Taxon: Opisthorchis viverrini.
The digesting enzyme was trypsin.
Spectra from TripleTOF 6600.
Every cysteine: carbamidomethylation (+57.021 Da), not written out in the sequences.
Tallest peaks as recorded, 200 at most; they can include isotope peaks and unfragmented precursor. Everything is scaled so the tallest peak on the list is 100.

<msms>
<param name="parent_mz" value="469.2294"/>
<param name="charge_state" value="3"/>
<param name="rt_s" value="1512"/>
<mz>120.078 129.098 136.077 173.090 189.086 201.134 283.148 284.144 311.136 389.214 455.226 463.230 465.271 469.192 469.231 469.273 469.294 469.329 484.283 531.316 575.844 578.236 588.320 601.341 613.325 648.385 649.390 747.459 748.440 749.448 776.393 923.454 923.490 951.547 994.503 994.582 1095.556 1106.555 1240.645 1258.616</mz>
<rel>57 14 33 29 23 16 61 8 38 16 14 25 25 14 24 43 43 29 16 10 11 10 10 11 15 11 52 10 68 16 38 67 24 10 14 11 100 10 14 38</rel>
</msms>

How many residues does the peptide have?
The peptide is 11 residues long.

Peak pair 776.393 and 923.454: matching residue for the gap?
The match is phenylalanine (F): gap 147.061, residue mass 147.068.

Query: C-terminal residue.
Lysine, K.

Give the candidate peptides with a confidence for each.
1) FYTAFYEHLSK | 99%

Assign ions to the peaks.
Imm-F	120.08
y1-H2O	129.10
Imm-Y	136.08
int(TA)	173.09
a2	283.15
b2	311.14
p-H2O³⁺	463.23
p³⁺	469.23
y4	484.28
y5	613.33
y6	776.39
y7	923.45
y8	994.50
y9	1095.56
y10	1258.62

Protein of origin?
Aspartyl aminopeptidase (T265_06158, A0A075AEF3), residues 1345 to 1355; number of other genes with the same peptide: 1.

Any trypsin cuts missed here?
It has none.

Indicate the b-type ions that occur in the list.
b2.

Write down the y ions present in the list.
y4, y5, y6, y7, y8, y9 and y10.